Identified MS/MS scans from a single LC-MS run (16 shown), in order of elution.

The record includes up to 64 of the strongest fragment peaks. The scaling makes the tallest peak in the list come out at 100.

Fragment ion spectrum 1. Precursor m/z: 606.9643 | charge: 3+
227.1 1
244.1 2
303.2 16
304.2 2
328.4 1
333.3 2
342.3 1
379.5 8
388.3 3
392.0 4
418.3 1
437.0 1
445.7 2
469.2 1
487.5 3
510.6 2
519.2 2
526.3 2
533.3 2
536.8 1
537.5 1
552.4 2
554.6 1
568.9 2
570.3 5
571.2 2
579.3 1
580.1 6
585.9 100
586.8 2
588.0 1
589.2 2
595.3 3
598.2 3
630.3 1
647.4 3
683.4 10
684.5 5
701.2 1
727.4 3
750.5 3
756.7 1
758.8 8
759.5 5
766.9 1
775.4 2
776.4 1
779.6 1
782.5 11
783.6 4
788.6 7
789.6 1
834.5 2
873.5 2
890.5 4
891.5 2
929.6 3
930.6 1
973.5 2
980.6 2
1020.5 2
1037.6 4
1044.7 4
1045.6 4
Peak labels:
m/z 303.2: y2 +KR
m/z 533.3: y4 +DD
m/z 647.4: y5 +N
m/z 775.4: y6 +Q
m/z 388.3: y6²⁺
m/z 890.5: y7 +D
m/z 1037.6: y8 +M[Oxidation]
m/z 788.6: y13²⁺
m/z 244.1: b2 +SR
m/z 570.3: b5 +PQT
m/z 683.4: b6 +I
m/z 782.5: b7 +V
m/z 392.0: b7²⁺
m/z 929.6: b8 +M[Oxidation]
m/z 1044.7: b9 +D
m/z 758.8: b13²⁺
m/z 379.5: y9³⁺ or y6-H2O²⁺
m/z 571.2: b5 M+1
m/z 684.5: b6 M+1
m/z 776.4: y6 M+1
m/z 783.6: b7 M+1
m/z 891.5: y7 M+1
m/z 930.6: b8 M+1
m/z 1045.6: b9 M+1
Top candidate: SRPQTIVM[Oxidation]DQNDDKR
Conf.: 99%
Monoisotopic mass: 1817.8690 Da
Precursor mass error: +1.1 ppm
Matched intensity: 40%

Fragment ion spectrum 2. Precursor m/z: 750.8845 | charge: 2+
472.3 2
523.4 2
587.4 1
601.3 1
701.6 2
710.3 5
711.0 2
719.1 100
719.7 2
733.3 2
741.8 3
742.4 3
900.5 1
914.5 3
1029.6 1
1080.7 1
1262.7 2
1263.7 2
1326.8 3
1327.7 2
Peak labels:
m/z 587.4: y4
m/z 472.3: b4
m/z 601.3: b5 +E
m/z 914.5: b8 +ALE
m/z 1326.8: b11 +M[Oxidation]HK
m/z 741.8: p-H2O²⁺
m/z 1327.7: b11 M+1
Top candidate: SLRDEALEM[Oxidation]HKR
Conf.: 90%
Monoisotopic mass: 1499.7515 Da
Precursor mass error: +2.0 ppm
Matched intensity: 11%

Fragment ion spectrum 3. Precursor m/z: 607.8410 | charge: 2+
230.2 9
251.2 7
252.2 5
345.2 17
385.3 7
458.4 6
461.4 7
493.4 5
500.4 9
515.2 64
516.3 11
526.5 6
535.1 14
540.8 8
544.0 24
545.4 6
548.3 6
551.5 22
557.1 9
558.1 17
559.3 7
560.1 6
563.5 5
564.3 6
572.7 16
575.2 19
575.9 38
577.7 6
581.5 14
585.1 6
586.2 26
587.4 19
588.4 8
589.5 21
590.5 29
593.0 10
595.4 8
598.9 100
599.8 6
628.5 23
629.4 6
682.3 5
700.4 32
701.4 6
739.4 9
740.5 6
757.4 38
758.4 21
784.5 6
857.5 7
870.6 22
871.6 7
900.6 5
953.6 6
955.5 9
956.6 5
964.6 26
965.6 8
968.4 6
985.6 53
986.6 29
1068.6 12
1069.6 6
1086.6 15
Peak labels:
m/z 515.2: y4
m/z 628.5: y5 +I
m/z 757.4: y6 +E
m/z 870.6: y7 +I
m/z 985.6: y8 +D
m/z 493.4: y8²⁺
m/z 230.2: b2 +TK
m/z 345.2: b3 +D
m/z 458.4: b4 +I
m/z 587.4: b5 +E
m/z 700.4: b6 +I
m/z 953.6: b8 +PR
m/z 1068.6: b9 +D
m/z 535.1: b9²⁺
m/z 682.3: b6-H2O
m/z 598.9: p-H2O²⁺
m/z 516.3: y4 M+1
m/z 588.4: b5 M+1
m/z 629.4: y5 M+1
m/z 701.4: b6 M+1
m/z 758.4: y6 M+1
m/z 871.6: y7 M+1
m/z 986.6: y8 M+1
m/z 1069.6: b9 M+1
Top candidate: TKDIEIPRDK
Conf.: 99%
Monoisotopic mass: 1213.6667 Da
Precursor mass error: +0.7 ppm
Matched intensity: 53%

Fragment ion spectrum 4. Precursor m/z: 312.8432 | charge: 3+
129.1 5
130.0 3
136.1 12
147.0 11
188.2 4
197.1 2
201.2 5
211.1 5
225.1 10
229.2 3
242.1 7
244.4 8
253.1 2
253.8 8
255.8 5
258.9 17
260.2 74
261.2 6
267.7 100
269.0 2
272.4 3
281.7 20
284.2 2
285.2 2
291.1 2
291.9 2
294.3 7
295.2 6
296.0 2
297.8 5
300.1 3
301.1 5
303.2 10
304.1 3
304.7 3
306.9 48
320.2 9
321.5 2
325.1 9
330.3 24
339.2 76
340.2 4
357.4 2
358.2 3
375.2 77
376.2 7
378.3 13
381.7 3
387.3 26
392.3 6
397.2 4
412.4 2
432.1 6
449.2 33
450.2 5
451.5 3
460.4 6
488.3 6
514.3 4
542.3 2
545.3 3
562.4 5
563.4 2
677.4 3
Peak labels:
m/z 147.0: y1 +K
m/z 260.2: y2 +L
m/z 375.2: y3 +D
m/z 488.3: y4 +L
m/z 258.9: y6³⁺ +RE
m/z 320.2: b2 +YR
m/z 449.2: b3 +E
m/z 225.1: b3²⁺
m/z 281.7: b4²⁺ +L
m/z 677.4: b5 +D
m/z 339.2: b5²⁺
m/z 129.1: y1-H2O
m/z 242.1: y2-H2O
m/z 378.3: y6-H2O²⁺
m/z 303.2: b2-NH3
m/z 330.3: b5-H2O²⁺
m/z 306.9: p-H2O³⁺
m/z 136.1: imm Y
m/z 376.2: y3 M+1
m/z 450.2: b3 M+1
Top candidate: YRELDLK
Conf.: 95%
Monoisotopic mass: 935.5076 Da
Precursor mass error: +0.1 ppm
Matched intensity: 62%

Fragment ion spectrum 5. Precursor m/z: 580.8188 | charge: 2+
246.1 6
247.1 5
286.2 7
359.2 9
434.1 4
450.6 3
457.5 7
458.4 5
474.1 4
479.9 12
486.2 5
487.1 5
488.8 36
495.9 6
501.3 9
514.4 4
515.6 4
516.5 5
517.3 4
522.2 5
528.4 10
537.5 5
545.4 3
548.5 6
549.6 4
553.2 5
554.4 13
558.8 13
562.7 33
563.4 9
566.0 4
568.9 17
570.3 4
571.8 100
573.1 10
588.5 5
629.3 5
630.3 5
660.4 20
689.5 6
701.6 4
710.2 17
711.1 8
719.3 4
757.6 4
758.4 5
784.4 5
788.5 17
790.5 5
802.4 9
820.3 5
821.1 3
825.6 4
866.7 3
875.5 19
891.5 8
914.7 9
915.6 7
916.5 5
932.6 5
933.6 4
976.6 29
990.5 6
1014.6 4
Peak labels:
m/z 246.1: y2 +AR
m/z 359.2: y3 +L
m/z 660.4: y6 +SDV
m/z 788.5: y7 +Q
m/z 875.5: y8 +S
m/z 976.6: y9 +T
m/z 488.8: y9²⁺
m/z 545.4: y10²⁺ +I
m/z 286.2: b3 +AIT
m/z 501.3: b5 +SQ
m/z 588.5: b6 +S
m/z 802.4: b8 +DV
m/z 479.9: y9-H2O²⁺
m/z 570.3: b6-H2O
m/z 784.4: b8-H2O
m/z 571.8: p-H2O²⁺
Top candidate: AITSQSDVLAR
Conf.: 99%
Monoisotopic mass: 1159.6197 Da
Precursor mass error: +2.9 ppm
Matched intensity: 48%

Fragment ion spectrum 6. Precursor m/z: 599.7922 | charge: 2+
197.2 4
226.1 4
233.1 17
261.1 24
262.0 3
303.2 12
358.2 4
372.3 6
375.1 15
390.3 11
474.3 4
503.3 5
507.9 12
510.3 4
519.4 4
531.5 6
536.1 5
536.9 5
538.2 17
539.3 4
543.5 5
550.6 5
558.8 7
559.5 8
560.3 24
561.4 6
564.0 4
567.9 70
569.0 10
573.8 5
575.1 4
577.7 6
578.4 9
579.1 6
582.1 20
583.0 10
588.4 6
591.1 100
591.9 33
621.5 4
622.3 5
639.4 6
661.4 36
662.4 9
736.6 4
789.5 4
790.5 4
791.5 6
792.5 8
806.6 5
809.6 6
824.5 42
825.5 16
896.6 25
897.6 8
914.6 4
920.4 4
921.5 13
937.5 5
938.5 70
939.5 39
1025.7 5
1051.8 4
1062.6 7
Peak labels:
m/z 390.3: y3 +ENK
m/z 503.3: y4 +L
m/z 560.3: y5 +G
m/z 661.4: y6 +T
m/z 824.5: y7 +Y
m/z 938.5: y8 +N
m/z 375.1: b3 +M[Oxidation]LN
m/z 538.2: b4 +Y
m/z 639.4: b5 +T
m/z 372.3: y3-H2O
m/z 358.2: b3-NH3
m/z 622.3: b5-NH3
m/z 791.5: b7-H2O
m/z 233.1: a2
m/z 510.3: a4
m/z 261.1: b2 or y2
m/z 921.5: b8-NH3 or y8-NH3
m/z 591.1: p-H2O²⁺
m/z 539.3: b4 M+1
m/z 561.4: y5 M+1
m/z 662.4: y6 M+1
m/z 825.5: y7 M+1
m/z 939.5: y8 M+1
Top candidate: M[Oxidation]LNYTGLENK
Conf.: 99%
Monoisotopic mass: 1197.5700 Da
Precursor mass error: -0.1 ppm
Matched intensity: 57%

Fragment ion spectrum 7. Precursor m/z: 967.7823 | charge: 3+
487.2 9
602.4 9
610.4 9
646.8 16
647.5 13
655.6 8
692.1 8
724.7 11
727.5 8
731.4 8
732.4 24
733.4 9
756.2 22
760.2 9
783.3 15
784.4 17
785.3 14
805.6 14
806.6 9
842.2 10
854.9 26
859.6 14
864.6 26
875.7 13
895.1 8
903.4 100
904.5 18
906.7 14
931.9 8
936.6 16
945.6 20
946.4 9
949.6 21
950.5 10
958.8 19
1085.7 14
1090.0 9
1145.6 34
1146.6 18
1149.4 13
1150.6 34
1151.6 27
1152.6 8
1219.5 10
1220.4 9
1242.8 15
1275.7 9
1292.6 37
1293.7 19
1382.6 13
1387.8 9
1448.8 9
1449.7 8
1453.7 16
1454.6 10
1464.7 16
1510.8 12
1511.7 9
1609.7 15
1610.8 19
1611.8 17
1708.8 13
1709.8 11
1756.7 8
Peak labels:
m/z 602.4: y5
m/z 731.4: y6 +E
m/z 859.6: y8 +GA
m/z 1145.6: y11 +GDN
m/z 1292.6: y12 +F
m/z 1448.8: y14 +GV
m/z 842.2: y16²⁺ +YA
m/z 906.7: y17²⁺ +E
m/z 1085.7: y20²⁺ +END
m/z 732.4: b6
m/z 1219.5: b10
m/z 610.4: b10²⁺
m/z 1382.6: b11 +Y
m/z 692.1: b11²⁺
m/z 1453.7: b12 +A
m/z 727.5: b12²⁺
m/z 1510.8: b13 +G
m/z 756.2: b13²⁺
m/z 1609.7: b14 +V
m/z 805.6: b14²⁺
m/z 1756.7: b15 +F
m/z 1150.6: b21²⁺
m/z 784.4: y7-H2O
m/z 1275.7: y12-NH3
m/z 733.4: b6 M+1
m/z 1146.6: y11 M+1
m/z 1220.4: b10 M+1
m/z 1293.7: y12 M+1
m/z 1449.7: y14 M+1
m/z 1454.6: b12 M+1
m/z 1511.7: b13 M+1
Top candidate: VYRPTDENDEYAGVFGDNGAENVNKK
Conf.: 90%
Monoisotopic mass: 2900.3213 Da
Precursor mass error: +1.3 ppm
Matched intensity: 45%

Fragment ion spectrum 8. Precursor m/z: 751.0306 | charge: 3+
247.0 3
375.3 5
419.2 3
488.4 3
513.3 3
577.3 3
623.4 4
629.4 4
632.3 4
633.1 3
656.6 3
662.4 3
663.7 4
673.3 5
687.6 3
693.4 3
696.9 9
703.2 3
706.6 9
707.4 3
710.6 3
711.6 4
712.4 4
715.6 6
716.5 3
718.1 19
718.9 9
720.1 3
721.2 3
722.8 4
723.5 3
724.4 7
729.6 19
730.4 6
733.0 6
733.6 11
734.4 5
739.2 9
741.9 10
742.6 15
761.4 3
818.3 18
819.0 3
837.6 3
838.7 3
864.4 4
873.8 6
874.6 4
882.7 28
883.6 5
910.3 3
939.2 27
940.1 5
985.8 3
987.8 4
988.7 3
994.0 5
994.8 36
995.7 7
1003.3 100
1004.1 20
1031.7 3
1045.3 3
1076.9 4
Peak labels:
m/z 419.2: y4
m/z 864.4: y8
m/z 632.3: y12²⁺
m/z 696.9: y13²⁺ +E
m/z 761.4: y14²⁺ +E
m/z 818.3: y15²⁺ +I
m/z 882.7: y16²⁺ +E
m/z 939.2: y17²⁺ +L
m/z 1003.3: y18²⁺ +Q
m/z 718.1: y19³⁺ +M[Oxidation]
m/z 247.0: b2 +VM[Oxidation]
m/z 375.3: b3 +Q
m/z 488.4: b4 +L
m/z 742.6: b13-H2O²⁺
Top candidate: VM[Oxidation]QLEIEESALKNESDNASK
Conf.: 99%
Monoisotopic mass: 2250.0686 Da
Precursor mass error: +0.6 ppm
Matched intensity: 46%

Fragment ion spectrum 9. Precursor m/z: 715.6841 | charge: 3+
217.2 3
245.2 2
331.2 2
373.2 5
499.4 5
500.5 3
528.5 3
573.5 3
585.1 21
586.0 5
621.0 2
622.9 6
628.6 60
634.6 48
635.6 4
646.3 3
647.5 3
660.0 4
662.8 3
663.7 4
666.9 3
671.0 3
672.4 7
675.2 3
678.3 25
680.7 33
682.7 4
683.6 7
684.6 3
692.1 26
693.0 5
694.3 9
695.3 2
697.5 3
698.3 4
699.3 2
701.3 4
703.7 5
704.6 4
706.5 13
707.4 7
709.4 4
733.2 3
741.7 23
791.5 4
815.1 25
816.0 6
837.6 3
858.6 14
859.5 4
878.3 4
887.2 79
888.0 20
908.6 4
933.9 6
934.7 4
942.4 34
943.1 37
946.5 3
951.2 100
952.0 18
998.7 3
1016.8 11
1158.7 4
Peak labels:
m/z 573.5: y5
m/z 528.5: y9²⁺
m/z 585.1: y10²⁺ +N
m/z 692.1: y12²⁺ +NV
m/z 741.7: y13²⁺ +V
m/z 815.1: y14²⁺ +F
m/z 858.6: y15²⁺ +S
m/z 887.2: y16²⁺ +G
m/z 951.2: y17²⁺ +Q
m/z 1016.8: y18²⁺ +M
m/z 678.3: y18³⁺
m/z 245.2: b2 +IM
m/z 373.2: b3 +Q
m/z 646.3: b6-H2O
m/z 217.2: a2
m/z 634.6: y17³⁺ or y11²⁺
Top candidate: IMQGSFVNVNGHQC[Carbamidomethyl]EVIGR
Conf.: 99%
Monoisotopic mass: 2144.0255 Da
Precursor mass error: +2.3 ppm
Matched intensity: 50%

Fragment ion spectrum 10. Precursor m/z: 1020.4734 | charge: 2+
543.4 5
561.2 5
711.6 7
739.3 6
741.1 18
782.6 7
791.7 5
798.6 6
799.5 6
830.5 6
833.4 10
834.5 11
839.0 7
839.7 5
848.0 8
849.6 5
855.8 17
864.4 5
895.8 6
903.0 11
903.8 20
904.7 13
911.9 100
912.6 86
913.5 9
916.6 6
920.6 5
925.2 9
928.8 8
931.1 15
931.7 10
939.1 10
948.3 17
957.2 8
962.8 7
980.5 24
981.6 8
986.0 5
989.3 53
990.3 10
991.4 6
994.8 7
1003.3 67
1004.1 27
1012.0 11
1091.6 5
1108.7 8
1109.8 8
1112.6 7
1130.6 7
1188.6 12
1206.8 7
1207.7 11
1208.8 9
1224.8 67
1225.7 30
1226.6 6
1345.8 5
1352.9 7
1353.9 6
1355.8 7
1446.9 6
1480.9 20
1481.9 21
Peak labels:
m/z 980.5: y8
m/z 1108.7: y9 +Q
m/z 799.5: y13²⁺
m/z 833.4: b7 or y7
m/z 1207.7: y10 or b10
m/z 981.6: y8 M+1
Top candidate: ALEEENFVQFHTATM[Oxidation]EK
Conf.: 90%
Monoisotopic mass: 2038.9306 Da
Precursor mass error: +0.8 ppm
Matched intensity: 7%

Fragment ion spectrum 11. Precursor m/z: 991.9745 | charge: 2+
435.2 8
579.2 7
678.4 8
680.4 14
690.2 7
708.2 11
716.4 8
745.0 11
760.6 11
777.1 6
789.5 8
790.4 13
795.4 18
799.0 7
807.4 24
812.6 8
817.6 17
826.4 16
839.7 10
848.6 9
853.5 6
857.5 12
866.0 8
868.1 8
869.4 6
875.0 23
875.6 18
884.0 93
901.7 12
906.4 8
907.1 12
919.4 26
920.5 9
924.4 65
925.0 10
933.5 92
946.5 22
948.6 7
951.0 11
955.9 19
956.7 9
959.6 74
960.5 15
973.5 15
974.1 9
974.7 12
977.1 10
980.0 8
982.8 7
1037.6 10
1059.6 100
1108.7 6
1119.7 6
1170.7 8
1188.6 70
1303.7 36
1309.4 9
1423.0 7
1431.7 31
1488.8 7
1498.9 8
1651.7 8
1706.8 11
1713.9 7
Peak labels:
m/z 680.4: y6
m/z 795.4: y7 +D
m/z 924.4: y8 +E
m/z 1037.6: y9 +I
m/z 1108.7: y10 +A
m/z 1498.9: y13 +M[Oxidation]KD
m/z 1713.9: y15 +SQ
m/z 907.1: y16²⁺ +V
m/z 760.6: b7
m/z 875.6: b8 +D
m/z 946.5: b9 +A
m/z 1059.6: b10 +I
m/z 1188.6: b11 +E
m/z 1303.7: b12 +D
m/z 1431.7: b13 +Q
m/z 716.4: b13²⁺
m/z 1488.8: b14 +G
m/z 745.0: b14²⁺
m/z 1651.7: b15 +Y
m/z 884.0: b16²⁺ +D
m/z 906.4: y8-H2O
m/z 848.6: y15-H2O²⁺
m/z 857.5: b8-H2O
m/z 1170.7: b11-H2O
m/z 933.5: b17²⁺ or y17-H2O²⁺
Top candidate: VAVSQM[Oxidation]KDAIEDQGYDVV
Conf.: 99%
Monoisotopic mass: 1981.9303 Da
Precursor mass error: +2.1 ppm
Matched intensity: 58%

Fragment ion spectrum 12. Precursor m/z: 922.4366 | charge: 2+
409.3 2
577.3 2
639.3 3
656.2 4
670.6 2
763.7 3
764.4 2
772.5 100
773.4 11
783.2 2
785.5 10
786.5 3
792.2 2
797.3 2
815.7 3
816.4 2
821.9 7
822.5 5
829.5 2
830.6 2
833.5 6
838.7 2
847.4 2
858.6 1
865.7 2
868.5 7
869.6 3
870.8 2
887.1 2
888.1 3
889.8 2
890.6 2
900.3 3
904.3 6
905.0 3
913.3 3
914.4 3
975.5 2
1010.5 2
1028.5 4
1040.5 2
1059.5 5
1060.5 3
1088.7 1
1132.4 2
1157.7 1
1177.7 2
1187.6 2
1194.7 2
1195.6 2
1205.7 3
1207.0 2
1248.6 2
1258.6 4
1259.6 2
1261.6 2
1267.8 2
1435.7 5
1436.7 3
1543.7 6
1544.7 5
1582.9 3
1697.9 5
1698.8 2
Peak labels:
m/z 409.3: y3 +FDK
m/z 639.3: y5 +TE
m/z 1059.5: y9
m/z 1261.6: y11 +SD
m/z 785.5: b7
m/z 1205.7: b11
m/z 1435.7: b13 +TE
m/z 1582.9: b14 +F
m/z 1697.9: b15 +D
m/z 1040.5: b10-H2O
m/z 1187.6: b11-H2O
m/z 1060.5: y9 M+1
m/z 1436.7: b13 M+1
m/z 1698.8: b15 M+1
Top candidate: RIEAISDEGSFTEFDK
Conf.: 90%
Monoisotopic mass: 1842.8636 Da
Precursor mass error: -2.7 ppm
Matched intensity: 16%

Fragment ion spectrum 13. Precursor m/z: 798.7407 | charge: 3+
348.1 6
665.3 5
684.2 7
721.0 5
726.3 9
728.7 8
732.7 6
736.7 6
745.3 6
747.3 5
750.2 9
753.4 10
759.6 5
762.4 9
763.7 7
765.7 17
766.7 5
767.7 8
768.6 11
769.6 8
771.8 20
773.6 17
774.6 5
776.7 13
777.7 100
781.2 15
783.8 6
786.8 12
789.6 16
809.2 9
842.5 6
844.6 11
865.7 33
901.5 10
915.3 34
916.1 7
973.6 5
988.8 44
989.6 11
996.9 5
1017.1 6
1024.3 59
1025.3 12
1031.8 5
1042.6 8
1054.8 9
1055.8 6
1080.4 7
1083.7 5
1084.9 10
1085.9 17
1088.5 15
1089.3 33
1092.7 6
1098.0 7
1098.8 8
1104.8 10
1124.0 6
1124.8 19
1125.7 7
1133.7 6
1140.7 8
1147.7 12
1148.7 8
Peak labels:
m/z 901.5: y8
m/z 773.6: y14²⁺
m/z 809.2: y15²⁺ +A
m/z 865.7: y16²⁺ +L
m/z 915.3: y17²⁺ +V
m/z 988.8: y18²⁺ +F
m/z 1024.3: y19²⁺ +A
m/z 1088.5: y20²⁺ +E
m/z 726.3: y20³⁺
m/z 1124.0: y21²⁺ +A
m/z 348.1: b3 +M[Oxidation]AE
m/z 665.3: b6 +AFV
m/z 747.3: b14²⁺
m/z 1124.8: b21²⁺
m/z 844.6: y7 or b16²⁺
Top candidate: M[Oxidation]AEAFVLAHELGHAGHFTLAQK
Conf.: 99%
Monoisotopic mass: 2393.1950 Da
Precursor mass error: +2.2 ppm
Matched intensity: 34%

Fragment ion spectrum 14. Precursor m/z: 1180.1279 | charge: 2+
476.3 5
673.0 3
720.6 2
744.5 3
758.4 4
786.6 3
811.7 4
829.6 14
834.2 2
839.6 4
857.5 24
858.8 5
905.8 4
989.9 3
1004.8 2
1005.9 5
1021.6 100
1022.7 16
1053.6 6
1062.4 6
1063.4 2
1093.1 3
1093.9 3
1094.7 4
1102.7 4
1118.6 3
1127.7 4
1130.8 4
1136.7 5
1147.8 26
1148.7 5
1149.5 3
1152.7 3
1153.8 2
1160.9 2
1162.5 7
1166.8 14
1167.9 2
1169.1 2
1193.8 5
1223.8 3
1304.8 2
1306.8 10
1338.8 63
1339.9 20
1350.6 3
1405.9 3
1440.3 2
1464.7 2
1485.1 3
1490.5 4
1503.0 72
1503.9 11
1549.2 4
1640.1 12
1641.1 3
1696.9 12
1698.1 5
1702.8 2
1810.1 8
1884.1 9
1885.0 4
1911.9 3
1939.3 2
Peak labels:
m/z 476.3: y4
m/z 1021.6: y9
m/z 1136.7: y10 +D
m/z 1193.8: y11 +G
m/z 1306.8: y12 +I
m/z 1405.9: y13 +V
m/z 1503.0: y14 +P
m/z 1640.1: y15 +H
m/z 1696.9: y16 +G
m/z 1810.1: y17 +I
m/z 905.8: y17²⁺
m/z 1005.9: y19²⁺ +AE
m/z 1130.8: y21²⁺ +HL
m/z 720.6: b7
m/z 857.5: b8 +H
m/z 1166.8: b11 +PVI
m/z 1223.8: b12 +G
m/z 1338.8: b13 +D
m/z 1884.1: b18
m/z 1118.6: y10-H2O
m/z 839.6: b8-H2O
m/z 829.6: a8
m/z 1022.7: y9 M+1
m/z 1167.9: b11 M+1
m/z 1339.9: b13 M+1
m/z 1503.9: y14 M+1
m/z 1641.1: y15 M+1
m/z 1698.1: y16 M+1
m/z 1885.0: b18 M+1
Top candidate: VHLAEIGHPVIGDPLYGDSTLR
Conf.: 99%
Monoisotopic mass: 2358.2332 Da
Precursor mass error: +3.4 ppm
Matched intensity: 76%

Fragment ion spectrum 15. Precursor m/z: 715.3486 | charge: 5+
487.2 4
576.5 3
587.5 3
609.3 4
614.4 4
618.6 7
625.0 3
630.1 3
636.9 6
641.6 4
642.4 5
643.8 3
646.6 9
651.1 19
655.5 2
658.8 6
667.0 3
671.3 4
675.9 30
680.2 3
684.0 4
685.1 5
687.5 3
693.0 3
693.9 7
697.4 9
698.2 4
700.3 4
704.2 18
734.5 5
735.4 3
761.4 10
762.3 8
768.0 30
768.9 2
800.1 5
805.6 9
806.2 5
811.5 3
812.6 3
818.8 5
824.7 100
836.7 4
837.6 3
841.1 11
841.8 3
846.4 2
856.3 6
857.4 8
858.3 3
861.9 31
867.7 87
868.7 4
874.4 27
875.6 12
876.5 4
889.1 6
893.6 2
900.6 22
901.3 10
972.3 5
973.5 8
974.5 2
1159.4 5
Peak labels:
m/z 768.0: y20³⁺
m/z 805.6: y21³⁺ +L
m/z 824.7: y22³⁺ +G
m/z 900.6: y24³⁺ +VE
m/z 704.2: b6
m/z 761.4: b7 +G
m/z 874.4: b8 +L
m/z 973.5: b9 +V
m/z 1159.4: b11 +EG
m/z 867.7: y23³⁺ or b16²⁺
m/z 875.6: b8 M+1
m/z 974.5: b9 M+1
Top candidate: VLNDDFGLVEGLM[Oxidation]TTIHAYTGDQNTQDAPHRK
Conf.: 90%
Monoisotopic mass: 3571.7002 Da
Precursor mass error: +1.8 ppm
Matched intensity: 52%

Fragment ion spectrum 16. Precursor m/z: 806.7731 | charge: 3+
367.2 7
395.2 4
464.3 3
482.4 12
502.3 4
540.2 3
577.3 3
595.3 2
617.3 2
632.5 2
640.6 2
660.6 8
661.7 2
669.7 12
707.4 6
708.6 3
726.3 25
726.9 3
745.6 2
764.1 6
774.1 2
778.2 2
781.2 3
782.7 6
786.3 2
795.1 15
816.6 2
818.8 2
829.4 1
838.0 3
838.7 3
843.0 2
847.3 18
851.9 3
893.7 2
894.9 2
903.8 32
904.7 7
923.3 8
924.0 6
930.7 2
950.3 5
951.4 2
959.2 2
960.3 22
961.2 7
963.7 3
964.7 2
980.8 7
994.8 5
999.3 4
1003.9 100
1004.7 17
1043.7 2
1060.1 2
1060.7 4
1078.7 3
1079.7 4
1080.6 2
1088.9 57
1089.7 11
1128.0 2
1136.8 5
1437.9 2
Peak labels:
m/z 502.3: y4
m/z 617.3: y5 +D
m/z 745.6: y6 +K
m/z 816.6: y7 +A
m/z 963.7: y8 +F
m/z 1078.7: y9 +D
m/z 660.6: y11²⁺ +KI
m/z 847.3: y14²⁺ +EED
m/z 903.8: y15²⁺ +L
m/z 960.3: y16²⁺ +L
m/z 1003.9: y17²⁺ +S
m/z 669.7: y17³⁺
m/z 1060.1: y18²⁺ +I
m/z 1088.9: y19²⁺ +G
m/z 959.2: b17²⁺
m/z 395.2: b4-H2O
m/z 482.4: y8²⁺ or b5-H2O
m/z 726.3: b7 or y19³⁺
m/z 964.7: y8 M+1
Top candidate: EIGISLLEEDKIDFAKDLLEK
Conf.: 99%
Monoisotopic mass: 2417.2941 Da
Precursor mass error: +1.4 ppm
Matched intensity: 62%

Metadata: Sample species: Staphylococcus aureus subsp. aureus str. Newman. Recorded for this sample: strain: Newman; material: cells; medium: chemically defined medium without methionine; treatment: methionine addition after methionine deprivation; dose: 10 mM methionine; time: 60 min after methionine addition; method: Orbitrap Elite, label-free. Protease for the digest: trypsin. Method used for fragmentation: CID. Fragment masses are of low resolution, good to about 0.5 m/z.